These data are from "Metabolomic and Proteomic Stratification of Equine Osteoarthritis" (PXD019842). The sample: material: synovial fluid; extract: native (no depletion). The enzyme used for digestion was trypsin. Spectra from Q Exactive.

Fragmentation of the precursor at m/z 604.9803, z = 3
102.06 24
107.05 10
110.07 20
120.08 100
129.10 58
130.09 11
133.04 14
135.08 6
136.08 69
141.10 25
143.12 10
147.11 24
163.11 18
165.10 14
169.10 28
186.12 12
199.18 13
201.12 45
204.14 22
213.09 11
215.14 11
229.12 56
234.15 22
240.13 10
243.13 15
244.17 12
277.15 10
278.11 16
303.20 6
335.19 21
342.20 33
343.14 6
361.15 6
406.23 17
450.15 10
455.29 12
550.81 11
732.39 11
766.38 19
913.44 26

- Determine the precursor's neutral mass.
  1811.919 Da, where the mass equals 3 times (m/z − 1.00728).

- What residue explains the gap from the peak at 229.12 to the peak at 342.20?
  Here the gap is 113.08, a match for leucine or isoleucine (L/I) with its residue mass of 113.08.

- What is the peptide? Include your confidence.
  VELLYNPAFC[+57.0215]SLATSK
Confidence: 0.99
Also possible: none

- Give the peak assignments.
  immonium F = 120.08; immonium Y = 136.08; y1-H2O = 129.10; b2 = 229.12; a2 = 201.12; b3 = 342.20; int. PA = 169.10; y8 = 913.44; int. PA-CO = 141.10; immonium E = 102.06; y1 = 147.11; y2 = 234.15; y3 = 335.19; y7 = 766.38; y4 = 406.23; int. YN = 278.11; int. EL = 243.13; immonium C(cam) = 133.04; b4 = 455.29; int. EL-CO = 215.14; b6 = 732.39; y1-NH3 = 130.09; int. LY = 277.15; int. C[+57.0215]SL = 361.15; int. C[+57.0215]SL-H2O = 343.14

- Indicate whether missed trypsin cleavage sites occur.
  None were missed.

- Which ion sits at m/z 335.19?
  m/z 335.19 is y3: the last 3 residues (TSK), charge 1+.